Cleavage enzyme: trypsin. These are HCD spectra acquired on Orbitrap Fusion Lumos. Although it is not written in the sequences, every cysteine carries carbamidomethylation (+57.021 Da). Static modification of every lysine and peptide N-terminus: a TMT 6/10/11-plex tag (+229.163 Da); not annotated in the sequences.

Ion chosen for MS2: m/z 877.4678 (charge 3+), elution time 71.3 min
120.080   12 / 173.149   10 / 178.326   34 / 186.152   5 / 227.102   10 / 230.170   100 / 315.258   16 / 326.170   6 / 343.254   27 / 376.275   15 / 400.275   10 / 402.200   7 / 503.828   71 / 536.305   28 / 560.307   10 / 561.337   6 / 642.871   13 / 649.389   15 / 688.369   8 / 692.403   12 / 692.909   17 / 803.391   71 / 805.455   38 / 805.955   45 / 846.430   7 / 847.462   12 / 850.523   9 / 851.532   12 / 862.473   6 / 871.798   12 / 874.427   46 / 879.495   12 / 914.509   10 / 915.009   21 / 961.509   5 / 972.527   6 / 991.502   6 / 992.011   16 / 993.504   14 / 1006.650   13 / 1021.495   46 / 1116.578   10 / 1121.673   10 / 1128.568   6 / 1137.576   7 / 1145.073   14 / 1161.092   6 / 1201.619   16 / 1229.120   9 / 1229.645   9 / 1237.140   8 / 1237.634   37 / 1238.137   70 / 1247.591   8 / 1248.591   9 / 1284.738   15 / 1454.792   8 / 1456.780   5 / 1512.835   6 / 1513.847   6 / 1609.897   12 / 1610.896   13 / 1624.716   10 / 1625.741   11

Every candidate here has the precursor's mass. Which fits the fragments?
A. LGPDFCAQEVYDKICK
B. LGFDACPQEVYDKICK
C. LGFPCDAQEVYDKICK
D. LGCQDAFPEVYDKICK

Answer: D, LGCQDAFPEVYDKICK. b and y ions matched in the spectrum: 15 for A, 15 for B, 15 for C and 23 for D.

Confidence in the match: 99%
Identified fragments:
230.170,intact tag
503.828,y4(2+)
803.391,b5
874.427,b6
1021.495,b7
805.955,y9(2+) M+1
805.455,y9(2+)
536.305,y2
343.254,b1
915.009,y11(2+) M+1
692.909,y7(2+) M+1
315.258,a1
376.275,y1
649.389,y3
1284.738,y6
993.504,a7
1610.896,y9 M+1
642.871,y6(2+)
1006.650,y4
692.403,y7(2+)
120.080,F immonium
1609.897,y9
871.798,prec-17(3+)
560.307,b3
1121.673,y5
227.102,int(PE)
914.509,y11(2+)
400.275,b2
1248.591,b9 M+1
688.369,b4
1247.591,b9
846.430,a6
991.502,b13(2+)
561.337,y5(2+)
326.170,int(PEV)
1513.847,y8 M+1
1512.835,y8